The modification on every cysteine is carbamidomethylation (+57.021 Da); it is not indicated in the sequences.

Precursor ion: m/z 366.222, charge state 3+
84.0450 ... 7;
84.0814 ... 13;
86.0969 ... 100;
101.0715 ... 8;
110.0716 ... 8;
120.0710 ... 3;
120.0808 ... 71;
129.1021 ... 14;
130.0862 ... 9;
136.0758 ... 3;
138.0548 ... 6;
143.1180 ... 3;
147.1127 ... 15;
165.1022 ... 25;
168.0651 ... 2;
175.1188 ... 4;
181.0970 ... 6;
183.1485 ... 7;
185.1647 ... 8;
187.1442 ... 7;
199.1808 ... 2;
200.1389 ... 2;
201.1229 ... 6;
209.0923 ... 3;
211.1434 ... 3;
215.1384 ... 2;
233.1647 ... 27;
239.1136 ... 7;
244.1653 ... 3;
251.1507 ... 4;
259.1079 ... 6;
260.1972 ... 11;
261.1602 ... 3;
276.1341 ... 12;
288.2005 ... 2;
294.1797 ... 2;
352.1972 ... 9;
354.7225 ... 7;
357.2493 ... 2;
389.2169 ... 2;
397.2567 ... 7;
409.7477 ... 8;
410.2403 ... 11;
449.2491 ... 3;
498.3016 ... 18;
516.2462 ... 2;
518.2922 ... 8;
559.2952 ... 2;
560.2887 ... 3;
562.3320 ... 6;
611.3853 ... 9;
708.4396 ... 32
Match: LFQPLTHLK 99%
Elemental formula: C53H85N13O12
Calculated monoisotopic mass: 1095.6441 Da
Source protein: Carboxypeptidase N subunit 2 (CPN2, P22792)
Species: Homo sapiens
Residues the ladder does not order: L1-F2
Peak labels:
mz,ion
147.1127,y_1
260.1972,y_2
397.2567,y_3
498.3016,y_4
611.3853,y_5
708.4396,y_6
354.7225,y_6^2
261.1602,b_2
389.2169,b_3
129.1021,y_1-H2O
130.0862,y_1-NH3
409.7477,y_7-H2O^2
410.2403,y_7-NH3^2
233.1647,a_2
183.1485,internal-PL-CO
187.1442,internal-LT-CO
211.1434,internal-PL
215.1384,internal-LT
239.1136,internal-TH
251.1507,internal-HL
276.1341,internal-FQ
352.1972,internal-LTH
449.2491,internal-PLTH
562.3320,internal-PLTHL
84.0450,imm Q-NH3
84.0814,imm K-NH3
86.0969,imm L/I
101.0715,imm Q
110.0716,imm H
120.0808,imm F

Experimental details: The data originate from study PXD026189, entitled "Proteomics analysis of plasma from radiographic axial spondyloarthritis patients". Sample: Homo sapiens. Sample details: material: depleted plasma; treatment: adalimumab; clinical group: axial spondyloarthritis, non-responder. Enzyme: trypsin. Instrument used: Q Exactive HF.